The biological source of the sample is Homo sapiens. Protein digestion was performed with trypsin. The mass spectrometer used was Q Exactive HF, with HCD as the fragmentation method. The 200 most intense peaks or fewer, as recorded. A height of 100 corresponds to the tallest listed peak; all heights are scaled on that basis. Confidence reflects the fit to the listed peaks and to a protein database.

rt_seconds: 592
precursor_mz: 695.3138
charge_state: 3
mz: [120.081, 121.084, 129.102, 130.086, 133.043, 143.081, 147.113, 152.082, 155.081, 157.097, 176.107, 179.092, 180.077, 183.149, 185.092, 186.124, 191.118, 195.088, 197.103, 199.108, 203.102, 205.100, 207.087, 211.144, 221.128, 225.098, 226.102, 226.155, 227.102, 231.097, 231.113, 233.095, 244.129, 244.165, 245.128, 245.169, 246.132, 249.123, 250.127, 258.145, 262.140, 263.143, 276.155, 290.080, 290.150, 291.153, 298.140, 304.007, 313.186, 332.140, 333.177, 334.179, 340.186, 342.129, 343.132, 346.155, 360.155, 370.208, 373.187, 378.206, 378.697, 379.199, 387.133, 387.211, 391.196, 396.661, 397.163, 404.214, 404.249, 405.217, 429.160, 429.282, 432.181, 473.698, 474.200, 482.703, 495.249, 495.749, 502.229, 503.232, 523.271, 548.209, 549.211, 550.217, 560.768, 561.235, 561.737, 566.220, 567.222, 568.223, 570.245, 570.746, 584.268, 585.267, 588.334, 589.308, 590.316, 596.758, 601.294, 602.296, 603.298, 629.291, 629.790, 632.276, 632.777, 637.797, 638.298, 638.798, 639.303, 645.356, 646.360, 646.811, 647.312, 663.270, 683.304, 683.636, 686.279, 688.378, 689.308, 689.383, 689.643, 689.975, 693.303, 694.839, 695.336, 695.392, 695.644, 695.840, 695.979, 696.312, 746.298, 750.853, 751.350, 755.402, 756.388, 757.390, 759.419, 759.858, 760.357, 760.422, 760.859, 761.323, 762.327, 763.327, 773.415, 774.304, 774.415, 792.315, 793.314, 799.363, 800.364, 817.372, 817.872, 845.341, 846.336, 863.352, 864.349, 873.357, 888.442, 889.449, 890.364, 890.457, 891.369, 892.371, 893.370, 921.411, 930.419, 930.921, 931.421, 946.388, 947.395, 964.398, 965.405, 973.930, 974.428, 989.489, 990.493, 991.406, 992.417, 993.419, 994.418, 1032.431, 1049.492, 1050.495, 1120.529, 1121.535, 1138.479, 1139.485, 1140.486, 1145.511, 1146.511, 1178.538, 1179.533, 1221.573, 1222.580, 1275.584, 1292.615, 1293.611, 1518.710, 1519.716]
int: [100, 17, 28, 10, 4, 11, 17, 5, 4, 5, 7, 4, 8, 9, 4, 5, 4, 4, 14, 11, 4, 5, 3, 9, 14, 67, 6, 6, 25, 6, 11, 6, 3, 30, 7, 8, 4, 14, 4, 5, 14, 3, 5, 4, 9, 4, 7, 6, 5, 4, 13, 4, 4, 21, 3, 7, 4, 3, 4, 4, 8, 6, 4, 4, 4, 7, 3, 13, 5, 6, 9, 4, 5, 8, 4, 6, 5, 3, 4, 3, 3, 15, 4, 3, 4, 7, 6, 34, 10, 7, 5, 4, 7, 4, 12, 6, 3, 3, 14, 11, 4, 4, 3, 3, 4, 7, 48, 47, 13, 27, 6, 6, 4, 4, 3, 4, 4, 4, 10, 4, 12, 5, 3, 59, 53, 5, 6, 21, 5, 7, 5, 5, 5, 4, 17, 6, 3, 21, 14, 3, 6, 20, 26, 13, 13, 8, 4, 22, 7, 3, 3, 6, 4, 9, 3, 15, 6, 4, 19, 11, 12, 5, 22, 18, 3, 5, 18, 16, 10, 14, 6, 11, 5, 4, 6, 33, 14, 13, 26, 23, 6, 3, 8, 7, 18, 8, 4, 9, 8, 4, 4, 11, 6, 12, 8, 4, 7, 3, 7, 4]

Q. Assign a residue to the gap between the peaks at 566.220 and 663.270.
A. Subtraction gives 97.050, which matches the residue mass of proline (P) (97.053).

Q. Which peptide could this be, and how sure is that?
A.
  HSPEDPEATMTDQGPSKEK (0.99)

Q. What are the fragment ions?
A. 129.102 y1-H2O, 130.086 y1-NH3, 147.113 y1, 155.081 GP internal, 157.097 SP-CO internal, 185.092 SP internal, 197.103 a2, 199.108 PE-CO internal, 205.100 TM-CO internal, 207.087 b2-H2O, 225.098 b2, 226.102 b2 13C, 227.102 PE internal, 233.095 TM internal, 258.145 y2-H2O, 276.155 y2, 298.140 PEA internal, 313.186 PSK internal, 332.140 b6 2+, 342.129 PED internal, 343.132 PED internal 13C, 370.208 GPSK internal, 378.206 y7-H2O 2+, 378.697 y7-NH3 2+, 379.199 y7-NH3 2+ 13C, 387.211 y7 2+, 396.661 b7 2+, 397.163 b7 2+ 13C, 404.249 y3, 429.160 SPED internal, 432.181 b8 2+, 473.698 b9-H2O 2+, 474.200 b9-H2O 2+ 13C, 482.703 b9 2+, 495.249 y9 2+, 495.749 y9 2+ 13C, 548.209 b5-H2O, 549.211 b5-H2O 13C, 560.768 y10 2+, 566.220 b5, 567.222 b5 13C, 568.223 PEDPE internal, 588.334 y5, 638.298 y12-NH3 2+, 638.798 y12-NH3 2+ 13C, 639.303 y12-NH3 2+ 13C2, 645.356 y6, 646.360 y6 13C, 646.811 y12 2+, 647.312 y12 2+ 13C, 663.270 b6, 689.308 p-H2O 3+, 689.643 p-H2O 3+ 13C, 689.975 p-H2O 3+ 13C2, 750.853 y14-H2O 2+, 751.350 y14-H2O 2+ 13C, 755.402 y7-H2O, 756.388 y7-NH3, 757.390 y7-NH3 13C, 759.858 y14 2+, 760.357 y14 2+ 13C, 760.859 y14 2+ 13C2, 773.415 y7, 774.304 b7-H2O, 774.415 y7 13C, 792.315 b7, 793.314 b7 13C, 817.372 y15 2+, 817.872 y15 2+ 13C, 845.341 b8-H2O, 863.352 b8, 864.349 b8 13C, 888.442 y8, 889.449 y8 13C, 890.457 y8 13C2, 921.411 y17-H2O 2+, 930.419 y17 2+, 930.921 y17 2+ 13C, 931.421 y17 2+ 13C2, 946.388 b9-H2O, 947.395 b9-H2O 13C, 964.398 b9, 965.405 b9 13C, 973.930 y18 2+, 974.428 y18 2+ 13C, 989.489 y9, 990.493 y9 13C, 1120.529 y10, 1121.535 y10 13C, 1221.573 y11, 1222.580 y11 13C, 1275.584 y12-NH3, 1292.615 y12, 1293.611 y12 13C, 1518.710 y14, 1519.716 y14 13C

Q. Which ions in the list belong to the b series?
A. b2, b5, b6, b7, b8 and b9.

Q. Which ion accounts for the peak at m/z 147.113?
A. The identity of the m/z 147.113 peak is y1: the last residue (K), charge 1+.

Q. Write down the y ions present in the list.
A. y1, y2, y3, y5, y6, y7, y8, y9, y10, y11, y12, y14, y15, y17 and y18.